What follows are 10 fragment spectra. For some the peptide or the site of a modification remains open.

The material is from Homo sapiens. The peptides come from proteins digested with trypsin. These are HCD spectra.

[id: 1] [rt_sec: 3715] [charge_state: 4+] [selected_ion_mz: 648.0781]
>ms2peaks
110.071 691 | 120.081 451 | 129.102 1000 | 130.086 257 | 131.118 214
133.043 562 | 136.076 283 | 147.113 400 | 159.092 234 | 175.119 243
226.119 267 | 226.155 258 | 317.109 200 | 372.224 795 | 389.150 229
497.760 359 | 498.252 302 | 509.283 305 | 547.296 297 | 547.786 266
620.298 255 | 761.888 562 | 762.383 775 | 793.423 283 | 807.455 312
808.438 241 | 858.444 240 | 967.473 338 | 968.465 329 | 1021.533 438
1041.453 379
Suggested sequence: KLQ[+0.9840]C[+57.0215]VDLHVISNDVC[+57.0215]AQVHPQK
Confidence in the match: 40%
Also possible: KLQC[+57.0215]VDLHVISNDVC[+57.0215]AQ[+0.9840]VHPQK, probability 30%; KLQC[+57.0215]VDLHVISN[+0.9840]DVC[+57.0215]AQVHPQK, probability 15%
Source protein: Prostate-specific antigen (KLK3, P07288)
Residues: 170-191
Precursor neutral mass: 2588.283 Da
Fragment ions, taking the likeliest candidate: {"y1-H2O": 129.10, "y3": 372.22, "b13^2": 762.38, "imm. H": 110.07, "imm. C(cam)": 133.04, "y1": 147.11, "y8": 967.47, "y7": 807.46, "y4": 509.28, "b8^2": 498.25, "b9^2": 547.79, "y1-NH3": 130.09, "b7": 858.44, "internal Q[+0.9840]C[+57.0215]V": 389.15, "internal SND": 317.11}

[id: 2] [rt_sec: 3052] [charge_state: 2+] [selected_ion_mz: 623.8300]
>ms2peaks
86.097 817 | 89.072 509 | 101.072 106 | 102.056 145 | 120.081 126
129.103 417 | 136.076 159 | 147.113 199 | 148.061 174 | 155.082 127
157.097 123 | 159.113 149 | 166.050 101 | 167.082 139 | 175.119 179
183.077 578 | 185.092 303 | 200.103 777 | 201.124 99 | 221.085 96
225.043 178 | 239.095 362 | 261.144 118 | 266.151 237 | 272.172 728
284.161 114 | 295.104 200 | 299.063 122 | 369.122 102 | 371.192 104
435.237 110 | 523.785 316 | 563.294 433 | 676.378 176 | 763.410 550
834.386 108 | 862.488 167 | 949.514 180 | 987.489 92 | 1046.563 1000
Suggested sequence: AQPSVSLGAPYR at M+1
Confidence in the match: 90%
Also possible: none close
Calculated mass: 1244.6513 Da
Matched intensity: 61%
Backbone bonds with an ion: 7 of 11
Source protein: RNA-binding protein 14 (RBM14, Q96PK6)
Residues: 275-286
Precursor neutral mass: 1245.645 Da (M+1 peak)
Stretches of unproven order: A1-Q2, S4-V5, G8-A9, P10-Y11
Fragment ions: {"y10": 1046.56, "imm. L/I": 86.10, "b2": 200.10, "b2-NH3": 183.08, "y7": 763.41, "y5": 563.29, "y10^2": 523.79, "internal PS": 185.09, "internal PSV-H2O": 266.15, "y9": 949.51, "y1": 175.12, "y6": 676.38, "imm. Y": 136.08, "internal PS-H2O": 167.08, "internal PS-CO": 157.10, "internal PSV": 284.16, "y3": 435.24, "imm. Q": 101.07, "internal PSVS": 371.19, "internal SL": 201.12}

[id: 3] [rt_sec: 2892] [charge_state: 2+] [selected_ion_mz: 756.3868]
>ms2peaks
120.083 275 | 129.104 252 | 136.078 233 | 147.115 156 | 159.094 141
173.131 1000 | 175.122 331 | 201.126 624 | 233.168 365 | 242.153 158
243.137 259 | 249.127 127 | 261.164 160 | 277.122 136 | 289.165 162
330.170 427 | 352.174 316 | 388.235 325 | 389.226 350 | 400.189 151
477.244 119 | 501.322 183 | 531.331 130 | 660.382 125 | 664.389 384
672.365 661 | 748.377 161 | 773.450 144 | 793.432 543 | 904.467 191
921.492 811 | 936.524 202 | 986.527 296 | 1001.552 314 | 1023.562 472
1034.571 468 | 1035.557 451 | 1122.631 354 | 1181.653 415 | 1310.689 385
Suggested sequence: TVEFLQEYIVNR at M+1
Confidence in the match: 90%
Also possible: none close
Calculated mass: 1509.7827 Da
Matched intensity: 64%
Backbone bonds with an ion: 10 of 11
Source protein: A-kinase anchor protein 8 (AKAP8, O43823)
Residues: 429-440
Precursor neutral mass: 1510.759 Da (M+1 peak)
Stretches of unproven order: T1-V2
Fragment ions: {"a2": 173.13, "y7": 921.49, "b2": 201.13, "y6": 793.43, "y8": 1034.57, "b3": 330.17, "y9": 1181.65, "y10": 1310.69, "y5": 664.39, "internal FL-CO": 233.17, "internal FLQ": 389.23, "y1": 175.12, "y3": 388.24, "imm. F": 120.08, "imm. Y": 136.08, "y7-NH3": 904.47, "y4": 501.32, "y2": 289.17, "internal FL": 261.16, "internal LQ": 242.15, "internal EF": 277.12, "internal EF-CO": 249.13, "b4": 477.24}

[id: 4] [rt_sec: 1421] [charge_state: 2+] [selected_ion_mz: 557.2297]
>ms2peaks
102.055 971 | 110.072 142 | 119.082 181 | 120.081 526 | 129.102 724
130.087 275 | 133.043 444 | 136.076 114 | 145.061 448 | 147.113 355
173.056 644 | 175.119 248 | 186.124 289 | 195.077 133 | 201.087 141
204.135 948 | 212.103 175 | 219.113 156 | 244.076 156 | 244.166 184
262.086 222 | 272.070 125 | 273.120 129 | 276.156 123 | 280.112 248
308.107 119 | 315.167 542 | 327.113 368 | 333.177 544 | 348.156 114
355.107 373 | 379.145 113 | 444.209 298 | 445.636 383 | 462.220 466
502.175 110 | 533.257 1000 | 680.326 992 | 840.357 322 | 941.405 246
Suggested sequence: [+43.0058]-ETC[+57.0215]FAEEGK
Confidence in the match: 99%
Also possible: none close
Calculated mass: 1112.4444 Da
Matched intensity: 80%
Backbone bonds with an ion: 8 of 8
Source protein: Albumin (ALB, P02768)
Residues: 589-597
Precursor neutral mass: 1112.445 Da
Stretches of unproven order: none
Fragment ions: {"y5": 533.26, "y6": 680.33, "imm. E": 102.06, "y2": 204.14, "y1-H2O": 129.10, "b1": 173.06, "y3": 333.18, "y3-H2O": 315.17, "imm. F": 120.08, "y4": 462.22, "a1": 145.06, "imm. C(cam)": 133.04, "y1": 147.11, "y7": 840.36, "y4-H2O": 444.21, "y2-H2O": 186.12, "y1-NH3": 130.09, "internal C[+57.0215]F-CO": 280.11, "y8": 941.41, "internal TC[+57.0215]": 262.09, "internal TC[+57.0215]-H2O": 244.08, "internal FA": 219.11, "internal AE": 201.09, "internal C[+57.0215]F": 308.11, "internal FAE": 348.16, "internal C[+57.0215]FA": 379.15}

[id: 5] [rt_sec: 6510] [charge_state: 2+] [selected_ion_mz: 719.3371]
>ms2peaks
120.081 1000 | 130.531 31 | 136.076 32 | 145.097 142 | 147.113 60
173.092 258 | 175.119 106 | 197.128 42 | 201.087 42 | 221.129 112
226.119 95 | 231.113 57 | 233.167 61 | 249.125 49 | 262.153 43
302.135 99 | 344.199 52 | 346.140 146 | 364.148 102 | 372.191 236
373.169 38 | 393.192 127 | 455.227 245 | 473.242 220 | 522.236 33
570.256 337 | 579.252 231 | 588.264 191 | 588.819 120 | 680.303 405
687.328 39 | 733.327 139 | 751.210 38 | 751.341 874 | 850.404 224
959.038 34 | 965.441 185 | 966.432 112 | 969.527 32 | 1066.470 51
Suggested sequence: [-17.0265]-QLFTDVATGEMSR
Confidence in the match: 99%
Also possible: none close
Calculated mass: 1436.6606 Da
Matched intensity: 88%
Backbone bonds with an ion: 10 of 12
Source protein: Tetratricopeptide repeat protein 27 (TTC27, Q6P3X3)
Residues: 804-816
Precursor neutral mass: 1436.660 Da
Stretches of unproven order: Q1-F3
Fragment ions: {"imm. F": 120.08, "y7": 751.34, "y6": 680.30, "b5-H2O": 570.26, "internal AT": 173.09, "b4-H2O": 455.23, "b3": 372.19, "y5": 579.25, "y8": 850.40, "b4": 473.24, "b5": 588.26, "y9": 965.44, "internal FTD-H2O": 346.14, "internal AT-CO": 145.10, "y7-H2O": 733.33, "y3": 393.19, "internal FT-CO": 221.13, "y1": 175.12, "internal FTD": 364.15, "internal FT-H2O": 231.11, "a3": 344.20, "y10": 1066.47, "internal FT": 249.13, "y2": 262.15, "a2": 197.13, "b6": 687.33, "y4": 522.24}

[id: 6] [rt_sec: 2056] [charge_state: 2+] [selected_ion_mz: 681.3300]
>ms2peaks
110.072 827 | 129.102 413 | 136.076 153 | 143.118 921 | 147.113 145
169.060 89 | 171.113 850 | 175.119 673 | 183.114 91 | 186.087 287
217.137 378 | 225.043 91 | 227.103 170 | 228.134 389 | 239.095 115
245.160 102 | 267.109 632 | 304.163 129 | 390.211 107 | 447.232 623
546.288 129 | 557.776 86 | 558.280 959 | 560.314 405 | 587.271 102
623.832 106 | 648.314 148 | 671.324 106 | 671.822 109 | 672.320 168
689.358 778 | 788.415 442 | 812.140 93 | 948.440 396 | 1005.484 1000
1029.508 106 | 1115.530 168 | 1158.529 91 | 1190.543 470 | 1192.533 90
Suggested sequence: AVGQGC[+57.0215]VEIGSQR at M+1
Confidence in the match: 80%
Also possible: AVGQ[+0.9840]GC[+57.0215]VEIGSQR, probability 10%
Source protein: Retinoblastoma-associated protein (RB1, P06400)
Residues: 433-445
Precursor neutral mass: 1360.645 Da (M+1 peak)
Fragment ions, taking the likeliest candidate: {"y9": 1005.48, "a2": 143.12, "b2": 171.11, "y6": 689.36, "y1": 175.12, "y4": 447.23, "y11": 1190.54, "y7": 788.42, "y5": 560.31, "b3": 228.13, "internal GQ": 186.09, "b7": 672.32, "y10-H2O": 1115.53, "parent-H2O^2": 671.82, "y3": 390.21, "y11-NH3^2": 587.27}

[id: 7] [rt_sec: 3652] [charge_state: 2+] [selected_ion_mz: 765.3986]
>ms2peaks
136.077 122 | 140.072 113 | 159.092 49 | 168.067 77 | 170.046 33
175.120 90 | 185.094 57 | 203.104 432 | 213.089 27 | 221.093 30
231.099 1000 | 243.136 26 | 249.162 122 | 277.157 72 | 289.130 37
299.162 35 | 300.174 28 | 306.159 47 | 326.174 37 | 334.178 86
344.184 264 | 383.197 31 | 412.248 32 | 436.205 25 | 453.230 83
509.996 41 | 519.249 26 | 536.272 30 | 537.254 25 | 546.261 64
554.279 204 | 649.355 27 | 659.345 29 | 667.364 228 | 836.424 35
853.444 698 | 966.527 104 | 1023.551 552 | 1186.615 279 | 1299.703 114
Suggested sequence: TELYGIWLTFMR
Confidence in the match: 99%
Also possible: none close
Calculated mass: 1528.7748 Da
Matched intensity: 91%
Backbone bonds with an ion: 10 of 11
Source protein: Synaptic vesicle glycoprotein 2C (SV2C, Q496J9)
Residues: 412-423
Precursor neutral mass: 1528.783 Da
Stretches of unproven order: T1-E2
Fragment ions: {"b2": 231.10, "y6": 853.44, "y8": 1023.55, "a2": 203.10, "y9": 1186.62, "b3": 344.18, "y5": 667.36, "y4": 554.28, "internal LY-CO": 249.16, "imm. Y": 136.08, "y10": 1299.70, "y7": 966.53, "y1": 175.12, "internal LYG": 334.18, "y3": 453.23, "internal LY": 277.16, "b5-H2O": 546.26, "imm. W": 159.09, "y2": 306.16, "b3-H2O": 326.17, "y6-NH3": 836.42, "y4-H2O": 536.27, "internal YG": 221.09, "b6-H2O": 659.35, "internal IW": 300.17, "y5-H2O": 649.36, "b2-H2O": 213.09, "internal EL": 243.14, "y3-NH3": 436.21, "y4-NH3": 537.25}

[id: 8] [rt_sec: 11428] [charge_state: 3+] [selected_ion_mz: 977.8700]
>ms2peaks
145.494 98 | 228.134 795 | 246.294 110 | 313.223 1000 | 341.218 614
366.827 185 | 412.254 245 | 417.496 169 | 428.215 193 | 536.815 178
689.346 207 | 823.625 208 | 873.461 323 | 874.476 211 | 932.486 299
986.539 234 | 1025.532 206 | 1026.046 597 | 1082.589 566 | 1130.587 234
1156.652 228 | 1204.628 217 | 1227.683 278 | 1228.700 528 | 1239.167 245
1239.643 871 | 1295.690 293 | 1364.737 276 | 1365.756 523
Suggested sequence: IGGILANELSVDEAALHAAVIAINEAVEK at M+1
Confidence in the match: 90%
Also possible: none close
Calculated mass: 2929.5761 Da
Matched intensity: 54%
Backbone bonds with an ion: 11 of 28
Source protein: Ras GTPase-activating-like protein IQGAP2 (IQGAP2, Q13576)
Residues: 199-227
Precursor neutral mass: 2930.588 Da (M+1 peak)
Stretches of unproven order: I1-G3, A6-L9, S10-V11, D12-L16, A19-V20, A22-I23, N24-K29
Fragment ions: {"a4": 313.22, "b3": 228.13, "b4": 341.22, "y8": 873.46, "y18^2": 932.49, "y25^2": 1295.69, "y12": 1227.68, "y13": 1364.74, "internal ILAN": 412.25, "y24^2": 1239.17, "y9": 986.54, "y11": 1156.65, "y6": 689.35, "y20^2": 1025.53, "internal LANE": 428.22}

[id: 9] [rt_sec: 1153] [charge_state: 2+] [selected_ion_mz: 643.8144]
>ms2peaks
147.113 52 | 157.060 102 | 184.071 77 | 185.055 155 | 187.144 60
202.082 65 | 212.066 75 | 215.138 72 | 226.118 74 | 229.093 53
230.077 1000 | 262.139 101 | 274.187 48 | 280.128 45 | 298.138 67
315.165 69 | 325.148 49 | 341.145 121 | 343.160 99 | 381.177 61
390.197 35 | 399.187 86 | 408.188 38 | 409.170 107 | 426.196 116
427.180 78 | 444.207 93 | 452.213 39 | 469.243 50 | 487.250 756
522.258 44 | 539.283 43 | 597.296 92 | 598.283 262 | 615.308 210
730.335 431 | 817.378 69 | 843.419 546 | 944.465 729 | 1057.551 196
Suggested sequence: N[+0.9840]NLTLDQPQDK
Confidence in the match: 55%
Also possible: NN[+0.9840]LTLDQPQDK, probability 45%
Source protein: TRAF family member-associated NF-kappa-B activator (TANK, Q92844)
Residues: 87-97
Precursor neutral mass: 1285.614 Da
Fragment ions, taking the likeliest candidate: {"b2": 230.08, "y4": 487.25, "y8": 944.47, "y7": 843.42, "y6": 730.34, "y5-NH3": 598.28, "y5": 615.31, "y9": 1057.55, "internal DQP": 341.15, "b4-H2O": 426.20, "y2": 262.14, "b3": 343.16, "b4": 444.21, "y5-H2O": 597.30, "b4-NH3": 427.18, "b2-H2O": 212.07, "internal QP": 226.12, "internal LT": 215.14, "a3": 315.17, "a2": 202.08, "internal LT-CO": 187.14, "y1": 147.11, "y4-H2O": 469.24, "b3-H2O": 325.15, "b5-H2O": 539.28, "y3": 390.20}

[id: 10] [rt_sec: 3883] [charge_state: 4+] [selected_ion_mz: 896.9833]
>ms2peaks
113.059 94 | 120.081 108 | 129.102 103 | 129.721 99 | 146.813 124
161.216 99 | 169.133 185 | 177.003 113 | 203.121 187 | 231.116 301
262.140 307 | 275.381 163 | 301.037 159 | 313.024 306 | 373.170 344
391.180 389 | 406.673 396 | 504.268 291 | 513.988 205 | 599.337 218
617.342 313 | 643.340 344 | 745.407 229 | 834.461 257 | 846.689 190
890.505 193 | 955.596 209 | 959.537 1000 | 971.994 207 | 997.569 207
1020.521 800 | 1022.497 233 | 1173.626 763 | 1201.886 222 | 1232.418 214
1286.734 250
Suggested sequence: VMFPVFLGEPVSPQTLAATLAELDVTLQLLEDK
Confidence in the match: 90%
Also possible: none close
Calculated mass: 3583.9099 Da
Matched intensity: 63%
Backbone bonds with an ion: 11 of 32
Source protein: Glutathione S-transferase theta-1 (GSTT1, P30711)
Residues: 118-150
Precursor neutral mass: 3583.904 Da
Stretches of unproven order: V1-M2, F3-L7, G8-E9, P10-E22, D24-V25, T26-L27, D32-K33
Fragment ions: {"y8": 959.54, "b9": 1020.52, "y10": 1173.63, "y3": 391.18, "y3-H2O": 373.17, "internal PVFLGE": 643.34, "y5": 617.34, "y2": 262.14, "b2": 231.12, "y4": 504.27, "b7": 834.46, "y11": 1286.73, "y6": 745.41, "y5-H2O": 599.34, "a2": 203.12, "imm. F": 120.08, "y1-H2O": 129.10}